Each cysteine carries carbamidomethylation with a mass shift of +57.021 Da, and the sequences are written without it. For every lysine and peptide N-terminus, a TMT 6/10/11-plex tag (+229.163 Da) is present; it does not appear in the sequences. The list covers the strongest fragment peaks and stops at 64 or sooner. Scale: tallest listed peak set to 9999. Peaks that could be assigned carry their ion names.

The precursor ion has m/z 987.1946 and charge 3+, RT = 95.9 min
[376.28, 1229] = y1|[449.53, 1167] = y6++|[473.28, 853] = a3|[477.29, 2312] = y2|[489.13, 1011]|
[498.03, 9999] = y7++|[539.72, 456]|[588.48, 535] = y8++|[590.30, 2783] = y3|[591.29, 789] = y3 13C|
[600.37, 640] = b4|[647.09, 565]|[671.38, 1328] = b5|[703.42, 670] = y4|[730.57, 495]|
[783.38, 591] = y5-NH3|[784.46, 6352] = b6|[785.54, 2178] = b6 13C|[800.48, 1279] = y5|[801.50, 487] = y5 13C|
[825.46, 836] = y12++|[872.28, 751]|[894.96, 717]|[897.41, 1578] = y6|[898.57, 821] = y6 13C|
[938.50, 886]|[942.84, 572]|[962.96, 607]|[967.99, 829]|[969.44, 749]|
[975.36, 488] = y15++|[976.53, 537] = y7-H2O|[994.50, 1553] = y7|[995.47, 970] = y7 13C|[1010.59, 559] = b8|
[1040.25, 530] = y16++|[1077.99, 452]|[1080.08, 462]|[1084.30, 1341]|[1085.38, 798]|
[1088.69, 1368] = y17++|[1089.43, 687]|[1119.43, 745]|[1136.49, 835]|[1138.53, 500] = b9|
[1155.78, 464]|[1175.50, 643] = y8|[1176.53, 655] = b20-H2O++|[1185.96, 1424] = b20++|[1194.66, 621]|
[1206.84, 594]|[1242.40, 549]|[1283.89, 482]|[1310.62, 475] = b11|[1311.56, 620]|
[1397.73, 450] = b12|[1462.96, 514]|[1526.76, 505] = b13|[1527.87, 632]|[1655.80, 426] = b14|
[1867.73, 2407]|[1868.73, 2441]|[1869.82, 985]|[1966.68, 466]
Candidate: ASLVALPEQTASEEET(ph)PPPLLTK [almost certain]
Molecular formula: C123[13C]8H218N27[15N]2O45P | Error: +0.4 ppm | Source protein: Apoptotic chromatin condensation inducer in the nucleus (ACIN1, Q9UKV3) | Position in protein: 399-421 | Measured neutral mass: 2958.562 Da | Order not fixed by the main ion series: A1-V4, T10-A11

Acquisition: Biological source: Homo sapiens. Conditions of this sample: strain: HEK293T; material: cells; extract: phosphopeptide enrichment (Fe-NTA); fraction: 6. Cleavage enzyme: trypsin. The instrument was Orbitrap Fusion Lumos, and the fragmentation method was CID. Expect fragment mass errors of up to 0.5 m/z.